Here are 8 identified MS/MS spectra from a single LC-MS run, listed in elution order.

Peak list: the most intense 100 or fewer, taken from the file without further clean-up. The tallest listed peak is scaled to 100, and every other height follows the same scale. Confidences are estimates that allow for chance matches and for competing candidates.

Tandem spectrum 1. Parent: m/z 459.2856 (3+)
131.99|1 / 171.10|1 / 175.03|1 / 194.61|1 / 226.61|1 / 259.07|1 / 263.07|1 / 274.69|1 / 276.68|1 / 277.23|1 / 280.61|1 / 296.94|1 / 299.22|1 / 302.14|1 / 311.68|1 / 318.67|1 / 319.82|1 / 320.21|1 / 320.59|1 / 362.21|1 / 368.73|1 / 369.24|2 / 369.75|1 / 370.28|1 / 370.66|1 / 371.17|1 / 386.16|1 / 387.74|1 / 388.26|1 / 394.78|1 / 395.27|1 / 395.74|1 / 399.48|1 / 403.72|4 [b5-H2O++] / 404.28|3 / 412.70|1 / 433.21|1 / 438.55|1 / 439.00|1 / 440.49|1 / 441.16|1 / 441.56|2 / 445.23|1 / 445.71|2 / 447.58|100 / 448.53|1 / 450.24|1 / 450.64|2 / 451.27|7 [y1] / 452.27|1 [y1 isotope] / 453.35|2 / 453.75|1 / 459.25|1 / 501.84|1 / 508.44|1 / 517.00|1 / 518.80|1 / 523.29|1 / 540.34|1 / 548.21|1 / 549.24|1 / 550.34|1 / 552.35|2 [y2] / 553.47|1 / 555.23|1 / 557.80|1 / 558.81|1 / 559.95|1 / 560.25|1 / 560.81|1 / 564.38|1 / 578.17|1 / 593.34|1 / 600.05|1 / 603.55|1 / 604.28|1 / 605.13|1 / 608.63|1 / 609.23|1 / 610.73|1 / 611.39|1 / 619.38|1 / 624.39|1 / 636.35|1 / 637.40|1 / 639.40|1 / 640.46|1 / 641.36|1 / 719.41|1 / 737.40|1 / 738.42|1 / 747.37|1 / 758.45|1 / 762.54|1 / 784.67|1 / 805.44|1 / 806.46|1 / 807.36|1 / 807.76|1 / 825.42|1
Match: [TMTpro]-AFLTSTK[TMTpro]
Certainty: fairly high
Other possibilities: none close
Theoretical neutral mass: 1374.8368 Da
Backbone bonds with an ion: 2 of 6
Organism: Streptomyces formicae

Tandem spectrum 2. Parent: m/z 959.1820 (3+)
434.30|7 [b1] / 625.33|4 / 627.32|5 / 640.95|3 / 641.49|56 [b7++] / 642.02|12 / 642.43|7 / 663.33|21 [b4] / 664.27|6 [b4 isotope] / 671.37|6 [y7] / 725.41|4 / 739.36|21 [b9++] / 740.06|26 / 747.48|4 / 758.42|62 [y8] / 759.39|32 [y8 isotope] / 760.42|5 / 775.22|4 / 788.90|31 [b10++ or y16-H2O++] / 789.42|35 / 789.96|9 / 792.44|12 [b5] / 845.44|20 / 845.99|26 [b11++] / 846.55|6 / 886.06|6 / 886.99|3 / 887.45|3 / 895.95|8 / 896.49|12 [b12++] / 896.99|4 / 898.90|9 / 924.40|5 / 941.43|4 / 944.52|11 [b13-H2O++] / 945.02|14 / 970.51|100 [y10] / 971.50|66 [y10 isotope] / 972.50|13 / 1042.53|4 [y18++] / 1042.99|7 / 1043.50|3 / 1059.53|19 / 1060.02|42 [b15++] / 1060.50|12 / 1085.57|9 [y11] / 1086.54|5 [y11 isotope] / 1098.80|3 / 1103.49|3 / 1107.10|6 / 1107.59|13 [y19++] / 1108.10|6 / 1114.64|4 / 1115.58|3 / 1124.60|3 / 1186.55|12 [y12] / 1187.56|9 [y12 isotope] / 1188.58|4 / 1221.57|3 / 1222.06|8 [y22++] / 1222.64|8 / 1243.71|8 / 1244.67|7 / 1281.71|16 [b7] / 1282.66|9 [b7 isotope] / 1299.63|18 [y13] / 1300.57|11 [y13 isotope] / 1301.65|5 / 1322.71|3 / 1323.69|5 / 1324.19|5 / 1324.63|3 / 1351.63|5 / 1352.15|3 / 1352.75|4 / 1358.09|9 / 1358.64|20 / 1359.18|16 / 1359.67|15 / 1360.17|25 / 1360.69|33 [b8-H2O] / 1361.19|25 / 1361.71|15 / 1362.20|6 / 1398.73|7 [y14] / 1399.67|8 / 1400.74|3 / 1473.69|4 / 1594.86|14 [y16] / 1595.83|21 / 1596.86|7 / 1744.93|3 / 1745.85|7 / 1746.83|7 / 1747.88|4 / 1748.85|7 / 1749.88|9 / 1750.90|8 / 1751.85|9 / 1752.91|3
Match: [TMTpro]-EGGDEGK[TMTpro]PVVLTDPDSPAGSALR
Certainty: high
Other possibilities: none close
Theoretical neutral mass: 2874.5220 Da
Backbone bonds with an ion: 11 of 22
Organism: Streptomyces formicae

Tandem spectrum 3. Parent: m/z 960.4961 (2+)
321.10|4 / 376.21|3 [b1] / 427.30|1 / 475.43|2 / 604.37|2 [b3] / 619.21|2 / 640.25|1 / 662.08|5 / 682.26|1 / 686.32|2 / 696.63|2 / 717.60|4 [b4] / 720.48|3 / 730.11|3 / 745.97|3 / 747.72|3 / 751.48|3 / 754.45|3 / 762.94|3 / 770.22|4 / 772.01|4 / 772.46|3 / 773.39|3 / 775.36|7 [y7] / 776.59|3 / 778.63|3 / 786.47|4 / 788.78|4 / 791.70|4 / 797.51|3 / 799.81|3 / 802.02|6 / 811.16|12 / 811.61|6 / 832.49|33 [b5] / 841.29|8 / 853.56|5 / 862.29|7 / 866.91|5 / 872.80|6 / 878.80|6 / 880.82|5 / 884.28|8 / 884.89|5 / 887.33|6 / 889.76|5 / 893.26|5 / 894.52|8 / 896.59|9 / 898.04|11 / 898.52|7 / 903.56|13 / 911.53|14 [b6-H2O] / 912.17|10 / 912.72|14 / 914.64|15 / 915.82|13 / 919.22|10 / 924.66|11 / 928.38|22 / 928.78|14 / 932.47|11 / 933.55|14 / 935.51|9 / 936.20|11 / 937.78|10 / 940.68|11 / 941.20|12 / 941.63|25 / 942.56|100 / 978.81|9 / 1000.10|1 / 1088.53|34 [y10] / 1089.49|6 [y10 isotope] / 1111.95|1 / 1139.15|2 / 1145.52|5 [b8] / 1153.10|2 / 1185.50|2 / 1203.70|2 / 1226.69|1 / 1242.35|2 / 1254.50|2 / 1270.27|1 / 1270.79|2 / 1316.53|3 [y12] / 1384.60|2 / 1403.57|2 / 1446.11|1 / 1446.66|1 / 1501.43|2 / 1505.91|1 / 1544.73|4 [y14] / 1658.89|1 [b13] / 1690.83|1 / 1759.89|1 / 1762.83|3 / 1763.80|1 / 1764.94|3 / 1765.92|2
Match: [TMTpro]-AVELDPTDEEALASR
Certainty: fairly high
Other possibilities: none close
Theoretical neutral mass: 1918.9808 Da
Backbone bonds with an ion: 6 of 14
Organism: Streptomyces formicae

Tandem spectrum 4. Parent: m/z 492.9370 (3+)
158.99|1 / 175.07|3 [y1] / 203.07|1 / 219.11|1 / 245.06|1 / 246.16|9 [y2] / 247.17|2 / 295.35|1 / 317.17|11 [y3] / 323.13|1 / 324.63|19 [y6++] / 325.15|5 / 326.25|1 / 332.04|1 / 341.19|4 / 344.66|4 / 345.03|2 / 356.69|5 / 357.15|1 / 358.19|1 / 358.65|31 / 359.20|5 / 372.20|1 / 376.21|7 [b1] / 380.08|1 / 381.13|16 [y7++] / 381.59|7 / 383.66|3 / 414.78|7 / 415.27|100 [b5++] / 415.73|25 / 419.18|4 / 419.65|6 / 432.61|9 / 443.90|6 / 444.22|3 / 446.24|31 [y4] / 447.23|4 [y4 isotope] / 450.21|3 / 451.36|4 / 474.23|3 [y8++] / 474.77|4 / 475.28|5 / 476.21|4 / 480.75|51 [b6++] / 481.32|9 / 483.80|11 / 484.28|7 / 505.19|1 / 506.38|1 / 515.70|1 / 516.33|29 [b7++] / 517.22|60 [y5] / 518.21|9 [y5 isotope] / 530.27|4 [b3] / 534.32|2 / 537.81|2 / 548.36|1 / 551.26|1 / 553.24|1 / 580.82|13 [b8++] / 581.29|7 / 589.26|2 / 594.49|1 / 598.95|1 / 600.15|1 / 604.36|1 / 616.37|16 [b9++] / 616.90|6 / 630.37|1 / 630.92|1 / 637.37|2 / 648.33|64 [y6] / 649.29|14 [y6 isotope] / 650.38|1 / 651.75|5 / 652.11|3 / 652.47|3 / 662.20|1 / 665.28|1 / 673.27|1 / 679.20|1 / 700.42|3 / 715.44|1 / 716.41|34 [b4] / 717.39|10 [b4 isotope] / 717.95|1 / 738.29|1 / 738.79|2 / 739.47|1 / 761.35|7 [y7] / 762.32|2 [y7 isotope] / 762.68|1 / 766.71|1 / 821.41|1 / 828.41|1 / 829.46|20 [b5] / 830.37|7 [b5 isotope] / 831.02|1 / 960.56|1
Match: [TMTpro]-APGWIMAEAAR
Certainty: high
Other possibilities: none close
Theoretical neutral mass: 1475.7880 Da
Backbone bonds with an ion: 9 of 10
Organism: Streptomyces formicae

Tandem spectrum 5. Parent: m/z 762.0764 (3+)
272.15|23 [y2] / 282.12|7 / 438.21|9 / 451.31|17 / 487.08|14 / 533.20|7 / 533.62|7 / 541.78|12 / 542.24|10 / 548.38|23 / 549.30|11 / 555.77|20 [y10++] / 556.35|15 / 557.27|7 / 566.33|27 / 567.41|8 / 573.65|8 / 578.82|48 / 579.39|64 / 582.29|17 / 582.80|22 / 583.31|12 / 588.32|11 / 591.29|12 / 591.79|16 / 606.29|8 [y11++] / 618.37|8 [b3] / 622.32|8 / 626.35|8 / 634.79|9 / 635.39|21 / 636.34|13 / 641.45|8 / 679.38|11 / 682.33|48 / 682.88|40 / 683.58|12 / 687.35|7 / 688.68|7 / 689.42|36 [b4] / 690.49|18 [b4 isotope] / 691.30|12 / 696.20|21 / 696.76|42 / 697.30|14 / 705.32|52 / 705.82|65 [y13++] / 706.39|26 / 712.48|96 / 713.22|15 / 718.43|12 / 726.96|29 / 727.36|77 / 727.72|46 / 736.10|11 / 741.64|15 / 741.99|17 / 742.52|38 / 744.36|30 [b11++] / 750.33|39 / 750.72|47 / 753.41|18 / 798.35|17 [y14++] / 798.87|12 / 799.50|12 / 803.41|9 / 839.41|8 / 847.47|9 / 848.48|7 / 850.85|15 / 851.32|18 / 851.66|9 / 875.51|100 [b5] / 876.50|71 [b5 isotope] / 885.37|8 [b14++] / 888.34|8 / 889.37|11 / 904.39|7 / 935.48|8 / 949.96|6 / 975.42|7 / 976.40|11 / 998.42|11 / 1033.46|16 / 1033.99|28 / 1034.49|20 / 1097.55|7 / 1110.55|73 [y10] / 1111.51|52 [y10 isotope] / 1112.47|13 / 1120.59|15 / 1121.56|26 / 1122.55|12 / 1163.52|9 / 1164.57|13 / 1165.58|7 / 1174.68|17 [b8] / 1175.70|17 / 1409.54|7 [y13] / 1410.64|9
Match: [TMTpro]-SLLAWPTTPESPIAEDPR
Certainty: fairly high
Other possibilities: none close
Theoretical neutral mass: 2283.2072 Da
Backbone bonds with an ion: 8 of 17
Organism: Streptomyces formicae

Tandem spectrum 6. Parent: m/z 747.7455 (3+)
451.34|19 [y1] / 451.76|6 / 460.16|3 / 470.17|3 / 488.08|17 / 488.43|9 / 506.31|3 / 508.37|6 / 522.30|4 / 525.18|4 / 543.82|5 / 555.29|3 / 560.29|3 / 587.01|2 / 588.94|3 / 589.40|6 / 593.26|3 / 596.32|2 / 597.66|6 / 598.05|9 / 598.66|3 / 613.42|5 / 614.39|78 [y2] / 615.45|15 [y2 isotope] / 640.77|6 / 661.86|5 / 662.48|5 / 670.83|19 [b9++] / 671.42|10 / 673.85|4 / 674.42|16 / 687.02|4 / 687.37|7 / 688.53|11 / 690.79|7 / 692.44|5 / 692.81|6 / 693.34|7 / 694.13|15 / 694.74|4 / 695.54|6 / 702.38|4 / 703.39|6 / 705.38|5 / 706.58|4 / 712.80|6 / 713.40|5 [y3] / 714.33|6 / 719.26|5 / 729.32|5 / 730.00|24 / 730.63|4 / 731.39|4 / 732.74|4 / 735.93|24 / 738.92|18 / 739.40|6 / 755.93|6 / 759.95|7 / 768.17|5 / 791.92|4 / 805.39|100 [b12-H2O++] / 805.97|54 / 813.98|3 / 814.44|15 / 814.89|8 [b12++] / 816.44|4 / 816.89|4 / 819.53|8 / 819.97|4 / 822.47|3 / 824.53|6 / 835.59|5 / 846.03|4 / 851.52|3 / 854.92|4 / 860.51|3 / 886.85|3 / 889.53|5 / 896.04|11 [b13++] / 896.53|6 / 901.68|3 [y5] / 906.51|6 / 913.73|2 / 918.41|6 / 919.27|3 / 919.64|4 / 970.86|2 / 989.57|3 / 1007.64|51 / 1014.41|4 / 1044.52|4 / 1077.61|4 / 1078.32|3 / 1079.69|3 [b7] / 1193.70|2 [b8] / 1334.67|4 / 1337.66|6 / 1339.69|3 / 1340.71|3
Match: [TMTpro]-WLGGM[Oxidation]LTNFSTVYK[TMTpro]
Certainty: fairly high
Other possibilities: none close
Theoretical neutral mass: 2240.2161 Da
Backbone bonds with an ion: 6 of 13
Organism: Streptomyces formicae

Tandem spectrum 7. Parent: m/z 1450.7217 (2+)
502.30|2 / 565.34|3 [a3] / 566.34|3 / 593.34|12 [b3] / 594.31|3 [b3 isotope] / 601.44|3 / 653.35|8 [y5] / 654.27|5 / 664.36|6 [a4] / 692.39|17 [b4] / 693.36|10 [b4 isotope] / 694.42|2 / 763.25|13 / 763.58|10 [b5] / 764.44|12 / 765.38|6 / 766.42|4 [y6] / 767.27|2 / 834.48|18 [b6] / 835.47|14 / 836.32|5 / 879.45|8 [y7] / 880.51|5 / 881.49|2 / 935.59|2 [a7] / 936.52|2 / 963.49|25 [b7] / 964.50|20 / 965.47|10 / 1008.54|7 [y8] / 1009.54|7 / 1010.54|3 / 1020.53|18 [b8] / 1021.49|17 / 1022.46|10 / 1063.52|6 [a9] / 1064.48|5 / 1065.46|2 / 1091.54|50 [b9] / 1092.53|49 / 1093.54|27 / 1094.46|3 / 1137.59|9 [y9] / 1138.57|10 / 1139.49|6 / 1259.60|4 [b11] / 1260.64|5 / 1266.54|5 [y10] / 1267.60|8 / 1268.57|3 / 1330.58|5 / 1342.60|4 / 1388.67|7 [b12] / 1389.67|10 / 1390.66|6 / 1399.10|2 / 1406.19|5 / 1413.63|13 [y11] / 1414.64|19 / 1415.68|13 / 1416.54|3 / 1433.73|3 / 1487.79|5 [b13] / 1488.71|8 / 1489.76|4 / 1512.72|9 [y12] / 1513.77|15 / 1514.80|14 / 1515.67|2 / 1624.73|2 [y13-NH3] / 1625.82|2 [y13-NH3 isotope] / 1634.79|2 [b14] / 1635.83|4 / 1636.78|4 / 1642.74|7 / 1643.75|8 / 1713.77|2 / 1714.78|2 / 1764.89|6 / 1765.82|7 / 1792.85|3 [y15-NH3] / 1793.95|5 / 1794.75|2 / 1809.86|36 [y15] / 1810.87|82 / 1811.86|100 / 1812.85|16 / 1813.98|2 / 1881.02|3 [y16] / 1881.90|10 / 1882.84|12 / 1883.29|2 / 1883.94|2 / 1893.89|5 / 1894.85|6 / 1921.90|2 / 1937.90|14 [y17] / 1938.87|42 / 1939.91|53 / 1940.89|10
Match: [TMTpro]-AGC[Carbamidomethyl]VAAEGAPAEVFEEELLSEVYR
Certainty: high
Other possibilities: none close
Theoretical neutral mass: 2899.4234 Da
Backbone bonds with an ion: 16 of 23
Organism: Streptomyces formicae

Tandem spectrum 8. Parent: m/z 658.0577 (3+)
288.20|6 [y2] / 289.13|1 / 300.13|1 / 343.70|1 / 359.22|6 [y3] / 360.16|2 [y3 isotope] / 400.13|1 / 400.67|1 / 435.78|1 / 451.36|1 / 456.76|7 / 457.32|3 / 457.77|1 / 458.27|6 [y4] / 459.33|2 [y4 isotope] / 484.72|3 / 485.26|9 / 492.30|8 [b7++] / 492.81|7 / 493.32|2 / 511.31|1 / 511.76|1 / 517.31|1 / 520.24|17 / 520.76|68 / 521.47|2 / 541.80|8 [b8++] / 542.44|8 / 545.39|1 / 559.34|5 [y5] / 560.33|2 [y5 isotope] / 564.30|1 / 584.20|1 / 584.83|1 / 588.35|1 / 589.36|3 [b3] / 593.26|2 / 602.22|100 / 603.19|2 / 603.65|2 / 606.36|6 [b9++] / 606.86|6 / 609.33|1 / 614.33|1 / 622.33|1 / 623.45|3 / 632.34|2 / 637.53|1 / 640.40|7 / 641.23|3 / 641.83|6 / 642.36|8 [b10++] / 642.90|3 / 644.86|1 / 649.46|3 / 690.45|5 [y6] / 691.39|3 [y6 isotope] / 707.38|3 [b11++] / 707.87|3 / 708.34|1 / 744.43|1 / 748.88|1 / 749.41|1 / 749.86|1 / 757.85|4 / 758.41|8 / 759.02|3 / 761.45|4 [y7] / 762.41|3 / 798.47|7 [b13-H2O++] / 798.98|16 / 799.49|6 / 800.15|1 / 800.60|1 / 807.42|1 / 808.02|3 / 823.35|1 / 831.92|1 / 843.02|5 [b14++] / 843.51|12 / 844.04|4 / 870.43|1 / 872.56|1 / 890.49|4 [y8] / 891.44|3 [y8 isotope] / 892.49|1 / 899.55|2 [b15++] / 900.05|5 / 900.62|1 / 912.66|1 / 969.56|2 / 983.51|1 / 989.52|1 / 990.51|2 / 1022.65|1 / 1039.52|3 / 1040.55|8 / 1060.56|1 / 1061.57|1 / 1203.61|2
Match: [TMTpro]-NVAPLLAVEAMTVALR
Certainty: fairly high
Other possibilities: none close
Theoretical neutral mass: 1971.1512 Da
Backbone bonds with an ion: 10 of 15
Organism: Streptomyces formicae

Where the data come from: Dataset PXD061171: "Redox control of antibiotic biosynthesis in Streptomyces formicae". The sample under study is from Streptomyces formicae. Protein digestion was performed with trypsin. Spectra were recorded on Orbitrap Eclipse using CID fragmentation. MS2 resolution: low (0.5 m/z tolerance).